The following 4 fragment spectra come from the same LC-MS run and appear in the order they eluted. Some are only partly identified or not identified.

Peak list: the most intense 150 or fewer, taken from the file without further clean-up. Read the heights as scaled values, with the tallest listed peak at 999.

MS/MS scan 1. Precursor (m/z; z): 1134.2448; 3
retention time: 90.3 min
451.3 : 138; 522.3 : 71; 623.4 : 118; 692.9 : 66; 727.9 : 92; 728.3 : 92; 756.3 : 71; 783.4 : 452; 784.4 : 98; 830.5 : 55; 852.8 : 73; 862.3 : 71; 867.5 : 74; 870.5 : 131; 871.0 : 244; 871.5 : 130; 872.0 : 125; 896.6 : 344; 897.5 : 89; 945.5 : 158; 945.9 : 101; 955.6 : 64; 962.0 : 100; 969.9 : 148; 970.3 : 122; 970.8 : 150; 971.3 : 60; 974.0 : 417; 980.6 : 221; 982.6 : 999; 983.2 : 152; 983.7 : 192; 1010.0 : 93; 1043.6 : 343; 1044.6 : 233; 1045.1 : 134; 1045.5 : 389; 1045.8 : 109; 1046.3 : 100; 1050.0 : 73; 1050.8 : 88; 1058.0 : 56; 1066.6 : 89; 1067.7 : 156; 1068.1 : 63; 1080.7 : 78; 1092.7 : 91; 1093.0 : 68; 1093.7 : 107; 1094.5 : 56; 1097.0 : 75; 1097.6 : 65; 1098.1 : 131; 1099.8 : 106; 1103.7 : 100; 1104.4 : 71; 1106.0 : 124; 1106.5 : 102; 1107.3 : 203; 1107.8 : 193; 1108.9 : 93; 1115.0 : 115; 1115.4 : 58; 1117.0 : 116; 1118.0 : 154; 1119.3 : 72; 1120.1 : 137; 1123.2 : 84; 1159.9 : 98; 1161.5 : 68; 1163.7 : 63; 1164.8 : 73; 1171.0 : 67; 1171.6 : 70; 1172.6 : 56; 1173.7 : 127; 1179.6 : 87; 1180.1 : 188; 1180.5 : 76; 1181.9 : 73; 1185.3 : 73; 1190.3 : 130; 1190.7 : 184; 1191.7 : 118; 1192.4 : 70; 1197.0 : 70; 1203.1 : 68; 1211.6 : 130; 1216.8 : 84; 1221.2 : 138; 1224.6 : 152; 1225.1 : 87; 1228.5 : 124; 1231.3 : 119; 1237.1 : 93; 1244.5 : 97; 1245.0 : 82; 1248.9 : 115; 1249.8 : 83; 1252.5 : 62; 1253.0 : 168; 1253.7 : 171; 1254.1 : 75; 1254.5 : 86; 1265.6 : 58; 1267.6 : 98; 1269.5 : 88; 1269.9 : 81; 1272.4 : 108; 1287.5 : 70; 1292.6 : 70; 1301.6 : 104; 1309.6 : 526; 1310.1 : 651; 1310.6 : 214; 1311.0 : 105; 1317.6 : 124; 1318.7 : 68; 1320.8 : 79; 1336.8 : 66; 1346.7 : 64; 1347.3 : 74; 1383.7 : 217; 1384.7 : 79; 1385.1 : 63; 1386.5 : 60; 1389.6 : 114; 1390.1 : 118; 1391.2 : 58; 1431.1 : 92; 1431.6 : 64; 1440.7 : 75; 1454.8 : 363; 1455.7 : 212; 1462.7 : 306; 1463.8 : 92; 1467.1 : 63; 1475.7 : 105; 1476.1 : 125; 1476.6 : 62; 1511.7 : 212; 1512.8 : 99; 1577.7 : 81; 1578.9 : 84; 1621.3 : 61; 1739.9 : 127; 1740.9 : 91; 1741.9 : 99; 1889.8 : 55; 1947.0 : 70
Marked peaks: y1+ at 451.3, y3+ at 623.4, y4+ at 783.4, y5+ at 896.6, y6+ at 1043.6, y7+ at 1190.7, y10+ at 1462.7, y14+ at 1889.8, y14++ at 945.5, y15+ at 1947.0, y15++ at 974.0, y17++ at 1066.6, y21++ at 1267.6, b6+ at 867.5, b7+ at 980.6, b8+ at 1067.7, b11+ at 1383.7, b12+ at 1454.8, b12++ at 727.9, b13+ at 1511.7, b13++ at 756.3, b17++ at 969.9, b20++ at 1106.0, b21++ at 1179.6, b22++ at 1253.0, b23++ at 1310.1, b24++ at 1390.1, b26++ at 1476.1, y18-H2O++ at 1093.0, b20-H2O++ at 1097.0, y4+ isotope at 784.4, y5+ isotope at 897.5, y6+ isotope at 1044.6, y7+ isotope at 1191.7, b11+ isotope at 1384.7, b12+ isotope at 1455.7, y10+ isotope at 1463.8, b13+ isotope at 1512.8
Shortlist:
1. [+304.2071]-HTGPGILSMANAGPNTN[+0.9840]GSQFFIC[+57.0215]TAK[+304.2071] (prob. 95%)
Modified residues: a TMTpro tag on the N-terminus, deamidation on N17, carbamidomethylation on C24 and a TMTpro tag on K27; Calculated mass: 3399.7201 Da; Precursor neutral mass: 3399.713 Da

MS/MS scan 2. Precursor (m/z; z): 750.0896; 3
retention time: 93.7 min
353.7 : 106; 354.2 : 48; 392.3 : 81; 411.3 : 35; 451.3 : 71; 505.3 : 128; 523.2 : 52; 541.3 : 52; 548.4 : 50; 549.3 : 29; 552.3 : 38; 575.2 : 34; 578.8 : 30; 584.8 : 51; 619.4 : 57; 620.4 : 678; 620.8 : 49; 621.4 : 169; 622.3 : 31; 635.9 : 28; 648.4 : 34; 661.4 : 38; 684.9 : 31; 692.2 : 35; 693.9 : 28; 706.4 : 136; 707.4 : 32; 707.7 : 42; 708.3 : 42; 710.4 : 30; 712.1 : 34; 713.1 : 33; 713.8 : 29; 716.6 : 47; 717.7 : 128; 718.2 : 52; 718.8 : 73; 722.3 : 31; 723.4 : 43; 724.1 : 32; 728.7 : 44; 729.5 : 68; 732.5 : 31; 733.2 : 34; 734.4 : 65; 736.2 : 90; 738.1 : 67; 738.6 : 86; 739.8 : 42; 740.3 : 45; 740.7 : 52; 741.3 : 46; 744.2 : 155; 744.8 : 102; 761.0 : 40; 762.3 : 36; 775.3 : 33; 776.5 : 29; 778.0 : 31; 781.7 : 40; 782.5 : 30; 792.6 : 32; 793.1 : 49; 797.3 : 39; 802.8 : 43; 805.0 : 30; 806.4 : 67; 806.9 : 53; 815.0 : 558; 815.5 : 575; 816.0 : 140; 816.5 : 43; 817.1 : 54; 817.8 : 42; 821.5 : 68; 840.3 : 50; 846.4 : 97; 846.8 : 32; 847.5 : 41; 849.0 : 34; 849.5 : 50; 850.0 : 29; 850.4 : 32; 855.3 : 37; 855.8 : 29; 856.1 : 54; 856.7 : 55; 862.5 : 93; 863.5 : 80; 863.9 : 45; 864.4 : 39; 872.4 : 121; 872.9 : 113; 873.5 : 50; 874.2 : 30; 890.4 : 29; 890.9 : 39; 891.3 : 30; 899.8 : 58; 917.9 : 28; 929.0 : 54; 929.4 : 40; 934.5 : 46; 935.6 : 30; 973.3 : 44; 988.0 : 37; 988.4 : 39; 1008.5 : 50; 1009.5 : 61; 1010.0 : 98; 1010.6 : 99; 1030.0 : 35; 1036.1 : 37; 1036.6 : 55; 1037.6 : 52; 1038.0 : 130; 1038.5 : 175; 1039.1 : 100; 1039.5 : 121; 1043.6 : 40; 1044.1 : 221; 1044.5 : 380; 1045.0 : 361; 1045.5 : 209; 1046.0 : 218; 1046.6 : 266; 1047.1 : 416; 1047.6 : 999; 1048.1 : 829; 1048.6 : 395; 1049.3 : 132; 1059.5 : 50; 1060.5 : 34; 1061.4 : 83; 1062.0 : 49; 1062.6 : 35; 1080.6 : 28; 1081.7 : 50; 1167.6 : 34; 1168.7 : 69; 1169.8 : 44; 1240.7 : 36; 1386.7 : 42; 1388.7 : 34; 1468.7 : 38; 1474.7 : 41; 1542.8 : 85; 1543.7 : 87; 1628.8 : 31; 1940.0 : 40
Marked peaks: y3+ at 706.4, y3++ at 353.7, y4+ at 821.5, y5+ at 934.5, y6+ at 1081.7, y7+ at 1168.7, y8++ at 620.4, y9+ at 1386.7, y11++ at 815.5, y12++ at 872.4, b1+ at 392.3, b2+ at 505.3, b3+ at 619.4, b4+ at 734.4, b5+ at 862.5, b6+ at 1009.5, b7+ at 1080.6, b8+ at 1167.6, b11+ at 1542.8, b13++ at 1038.0, p-H2O+++ at 744.2, y3+ isotope at 707.4, y5+ isotope at 935.6, y7+ isotope at 1169.8, b11+ isotope at 1543.7
Shortlist:
1. [+304.2071]-SLNN[+0.9840]QFASFIDK[+304.2071]VR (prob. 55%)
2. [+304.2071]-SLN[+0.9840]NQFASFIDK[+304.2071]VR (prob. 40%)
Same sequence; the site is what is uncertain.
Precursor neutral mass: 2247.247 Da

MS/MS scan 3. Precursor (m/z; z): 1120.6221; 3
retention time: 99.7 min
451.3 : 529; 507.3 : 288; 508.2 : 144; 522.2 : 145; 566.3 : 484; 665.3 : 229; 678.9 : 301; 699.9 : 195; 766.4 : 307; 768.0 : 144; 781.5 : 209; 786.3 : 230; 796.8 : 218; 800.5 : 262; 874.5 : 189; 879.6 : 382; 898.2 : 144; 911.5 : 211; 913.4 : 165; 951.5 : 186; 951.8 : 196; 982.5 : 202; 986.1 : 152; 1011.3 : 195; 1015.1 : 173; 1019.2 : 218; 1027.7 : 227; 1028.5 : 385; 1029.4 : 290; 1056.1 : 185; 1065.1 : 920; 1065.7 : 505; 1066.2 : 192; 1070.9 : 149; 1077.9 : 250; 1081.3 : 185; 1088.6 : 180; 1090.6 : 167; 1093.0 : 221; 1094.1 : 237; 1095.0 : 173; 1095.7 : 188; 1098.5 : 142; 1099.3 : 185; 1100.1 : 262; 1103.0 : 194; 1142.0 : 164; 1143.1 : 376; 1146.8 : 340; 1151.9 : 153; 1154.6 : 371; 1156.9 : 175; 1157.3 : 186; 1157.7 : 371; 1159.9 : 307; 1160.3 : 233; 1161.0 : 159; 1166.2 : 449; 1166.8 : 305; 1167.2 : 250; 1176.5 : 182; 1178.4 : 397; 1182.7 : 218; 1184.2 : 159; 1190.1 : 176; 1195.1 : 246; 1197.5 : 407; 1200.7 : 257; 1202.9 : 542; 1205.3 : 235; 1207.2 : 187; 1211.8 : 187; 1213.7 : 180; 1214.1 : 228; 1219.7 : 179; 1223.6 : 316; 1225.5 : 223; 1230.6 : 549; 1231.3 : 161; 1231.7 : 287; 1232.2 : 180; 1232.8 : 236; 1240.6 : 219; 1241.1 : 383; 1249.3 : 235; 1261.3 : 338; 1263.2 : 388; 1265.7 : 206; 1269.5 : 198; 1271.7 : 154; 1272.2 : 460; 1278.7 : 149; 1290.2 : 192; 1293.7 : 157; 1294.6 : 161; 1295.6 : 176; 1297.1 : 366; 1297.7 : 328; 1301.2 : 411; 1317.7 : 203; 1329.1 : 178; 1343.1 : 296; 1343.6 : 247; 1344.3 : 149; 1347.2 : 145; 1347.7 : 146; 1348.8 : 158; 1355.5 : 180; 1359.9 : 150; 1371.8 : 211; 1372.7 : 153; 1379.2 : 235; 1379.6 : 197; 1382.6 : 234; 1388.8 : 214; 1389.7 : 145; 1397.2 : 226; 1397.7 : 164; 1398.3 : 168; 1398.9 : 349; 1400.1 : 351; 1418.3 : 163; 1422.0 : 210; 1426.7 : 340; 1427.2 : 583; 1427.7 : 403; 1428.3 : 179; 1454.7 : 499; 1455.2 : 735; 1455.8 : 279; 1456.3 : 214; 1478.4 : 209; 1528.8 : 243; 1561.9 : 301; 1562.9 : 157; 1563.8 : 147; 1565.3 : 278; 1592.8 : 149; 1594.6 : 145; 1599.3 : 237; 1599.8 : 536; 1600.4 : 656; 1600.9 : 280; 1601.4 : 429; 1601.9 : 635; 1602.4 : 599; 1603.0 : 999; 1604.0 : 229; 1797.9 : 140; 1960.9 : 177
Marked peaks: y1+ at 451.3, y2+ at 566.3, y3+ at 665.3, y4+ at 766.4, y5+ at 879.6, y7+ at 1398.9, y8+ at 1561.9, y8++ at 781.5, y13++ at 1065.1, y15++ at 1166.2, y16++ at 1223.6, y20++ at 1427.2, b2+ at 507.3, b5+ at 800.5, b7+ at 1028.5, b9+ at 1230.6, b14+ at 1797.9, b15+ at 1960.9, b17++ at 1241.1, b18++ at 1297.1, b19++ at 1347.7, b20++ at 1397.2, b21++ at 1455.2, b11-H2O++ at 678.9, b7+ isotope at 1029.4, y8+ isotope at 1562.9
Shortlist:
1. [+304.2071]-TTPPVLDSDGSYFLYSK[+304.2071]LTVDK[+304.2071] with an M+1 precursor (prob. 99%)
Modified residues: a TMTpro tag on the N-terminus, a TMTpro tag on K17 and a TMTpro tag on K22; Calculated mass: 3357.8530 Da; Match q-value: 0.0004; Precursor neutral mass: 3358.844 Da (M+1 peak)

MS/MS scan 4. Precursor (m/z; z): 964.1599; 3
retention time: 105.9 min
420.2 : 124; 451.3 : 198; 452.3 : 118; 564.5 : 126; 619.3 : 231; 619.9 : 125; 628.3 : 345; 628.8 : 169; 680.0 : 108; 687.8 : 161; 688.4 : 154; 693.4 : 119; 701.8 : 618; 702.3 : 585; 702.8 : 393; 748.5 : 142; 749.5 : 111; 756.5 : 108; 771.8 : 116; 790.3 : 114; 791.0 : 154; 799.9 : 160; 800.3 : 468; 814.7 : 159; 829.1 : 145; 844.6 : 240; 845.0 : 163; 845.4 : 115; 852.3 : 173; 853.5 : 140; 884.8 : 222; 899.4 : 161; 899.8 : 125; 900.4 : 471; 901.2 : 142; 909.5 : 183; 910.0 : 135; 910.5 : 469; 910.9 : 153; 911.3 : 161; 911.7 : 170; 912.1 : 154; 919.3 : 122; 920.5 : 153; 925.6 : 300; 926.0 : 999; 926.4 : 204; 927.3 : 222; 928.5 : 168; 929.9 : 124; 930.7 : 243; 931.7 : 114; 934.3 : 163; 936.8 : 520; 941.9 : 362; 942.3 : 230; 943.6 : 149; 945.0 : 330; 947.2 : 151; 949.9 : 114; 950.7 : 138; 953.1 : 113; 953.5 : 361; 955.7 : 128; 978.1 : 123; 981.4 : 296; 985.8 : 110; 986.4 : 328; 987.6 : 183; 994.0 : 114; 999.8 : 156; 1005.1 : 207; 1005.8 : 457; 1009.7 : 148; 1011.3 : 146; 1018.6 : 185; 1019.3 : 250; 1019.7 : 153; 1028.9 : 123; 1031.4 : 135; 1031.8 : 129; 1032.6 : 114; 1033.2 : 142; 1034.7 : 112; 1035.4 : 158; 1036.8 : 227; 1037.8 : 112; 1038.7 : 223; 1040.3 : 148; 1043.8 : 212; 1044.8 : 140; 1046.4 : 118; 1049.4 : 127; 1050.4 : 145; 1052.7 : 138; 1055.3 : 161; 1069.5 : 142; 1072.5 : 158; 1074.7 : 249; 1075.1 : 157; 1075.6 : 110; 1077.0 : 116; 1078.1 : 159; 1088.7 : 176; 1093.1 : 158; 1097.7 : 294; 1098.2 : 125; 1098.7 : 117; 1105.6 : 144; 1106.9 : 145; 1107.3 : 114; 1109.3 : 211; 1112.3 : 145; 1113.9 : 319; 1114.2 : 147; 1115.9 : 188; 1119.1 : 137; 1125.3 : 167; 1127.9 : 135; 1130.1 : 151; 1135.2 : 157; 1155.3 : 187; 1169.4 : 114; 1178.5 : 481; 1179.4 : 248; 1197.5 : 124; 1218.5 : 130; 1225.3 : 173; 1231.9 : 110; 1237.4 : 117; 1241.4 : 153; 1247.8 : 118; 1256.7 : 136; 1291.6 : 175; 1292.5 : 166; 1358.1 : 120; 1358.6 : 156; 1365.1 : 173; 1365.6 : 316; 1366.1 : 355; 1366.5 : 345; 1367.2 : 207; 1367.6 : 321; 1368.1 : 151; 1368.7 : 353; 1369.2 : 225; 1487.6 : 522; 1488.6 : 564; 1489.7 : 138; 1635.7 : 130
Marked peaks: y7+ at 919.3, y10+ at 1178.5, y11+ at 1291.6, y13+ at 1487.6, b1+ at 420.2, b3+ at 909.5, b6++ at 628.3, b7++ at 701.8, b9++ at 800.3, b11++ at 900.4, b13++ at 986.4, y10+ isotope at 1179.4, y11+ isotope at 1292.5, y13+ isotope at 1488.6
Shortlist:
1. [+304.2071]-DK[+304.2071]GQSMFPVLSGDFFTYADR with an M+1 precursor (prob. 55%)
2. [+304.2071]-DK[+304.2071]GQ[+0.9840]SMFPVLSGDFFTYADR (prob. 45%)
The 1 Da shift has two readings: isotope or deamidation.
Precursor neutral mass: 2889.458 Da (M+1 peak)

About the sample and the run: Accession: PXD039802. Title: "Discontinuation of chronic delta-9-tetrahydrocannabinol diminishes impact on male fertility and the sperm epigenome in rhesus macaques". The sample under study is from Macaca mulatta. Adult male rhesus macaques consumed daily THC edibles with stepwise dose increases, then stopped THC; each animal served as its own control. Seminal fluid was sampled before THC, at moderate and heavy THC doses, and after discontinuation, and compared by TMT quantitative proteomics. Digestion was done with trypsin. The data come from Orbitrap Fusion. MS2 resolution: low (0.5 m/z tolerance).